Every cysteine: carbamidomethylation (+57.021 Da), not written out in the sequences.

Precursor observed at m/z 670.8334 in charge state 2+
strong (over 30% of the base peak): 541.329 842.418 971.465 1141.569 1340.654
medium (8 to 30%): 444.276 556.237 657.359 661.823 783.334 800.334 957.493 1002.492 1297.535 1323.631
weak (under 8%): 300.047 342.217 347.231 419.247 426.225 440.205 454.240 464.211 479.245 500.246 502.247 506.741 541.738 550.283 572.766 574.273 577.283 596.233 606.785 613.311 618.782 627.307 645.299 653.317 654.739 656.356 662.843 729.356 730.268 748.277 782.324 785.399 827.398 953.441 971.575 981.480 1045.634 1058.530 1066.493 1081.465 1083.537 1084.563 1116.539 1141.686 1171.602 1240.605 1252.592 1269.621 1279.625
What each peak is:
y3	347.231
y4	444.276
y5	541.329
y6	656.356
y7	785.399
y8	842.418
y9	971.465
y10	1084.563
y11	1141.569
y12	1269.621
b8	800.334
b11	1081.465
y9-H2O	953.441
y12-NH3	1252.592
b8-H2O	782.324
p-H2O^2	661.823
p	1340.654
Peptide call: AQGLEGEDPPSLK (prob. 99%)
Molecular formula: C57H93N15O22; Theoretical neutral mass: 1339.6620 Da; Precursor error: -7.2 ppm; Share of listed intensity explained: 64%; Cleavages seen: 11 of 12; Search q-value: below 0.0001; Observed mass: 1339.652 Da; Order not fixed by the main ion series: L12-K13

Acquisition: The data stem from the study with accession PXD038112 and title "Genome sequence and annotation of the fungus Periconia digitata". Biological source: Periconia digitata. The sample: strain: Y3 (CNCM I-4278); material: mycelium. Digestion enzyme: trypsin. Instrument used: timsTOF Pro.